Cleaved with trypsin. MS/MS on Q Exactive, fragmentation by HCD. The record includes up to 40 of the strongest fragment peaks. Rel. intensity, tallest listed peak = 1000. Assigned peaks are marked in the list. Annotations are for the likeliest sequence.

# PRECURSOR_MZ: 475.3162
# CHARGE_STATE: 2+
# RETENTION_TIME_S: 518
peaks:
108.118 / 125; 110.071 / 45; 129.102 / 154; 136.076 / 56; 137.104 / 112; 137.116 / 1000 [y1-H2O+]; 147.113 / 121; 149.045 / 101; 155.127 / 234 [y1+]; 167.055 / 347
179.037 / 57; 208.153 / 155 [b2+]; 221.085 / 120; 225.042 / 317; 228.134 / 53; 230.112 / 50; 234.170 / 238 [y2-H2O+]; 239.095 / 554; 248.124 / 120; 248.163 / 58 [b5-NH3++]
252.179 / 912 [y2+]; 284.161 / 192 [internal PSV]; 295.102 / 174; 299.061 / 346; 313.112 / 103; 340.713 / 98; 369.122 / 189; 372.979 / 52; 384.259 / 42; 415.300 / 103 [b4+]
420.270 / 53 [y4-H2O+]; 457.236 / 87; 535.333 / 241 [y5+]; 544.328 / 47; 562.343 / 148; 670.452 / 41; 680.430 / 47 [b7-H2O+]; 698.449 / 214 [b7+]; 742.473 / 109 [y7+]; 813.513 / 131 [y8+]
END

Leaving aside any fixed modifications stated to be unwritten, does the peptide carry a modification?
Yes, the following: a heavy SILAC label on K1, a heavy SILAC label on K4 and a heavy SILAC label on K9.

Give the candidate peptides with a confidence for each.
{"K[Label:13C(6)15N(2)]AAK[Label:13C(6)15N(2)]PSVPK[Label:13C(6)15N(2)]": 0.99}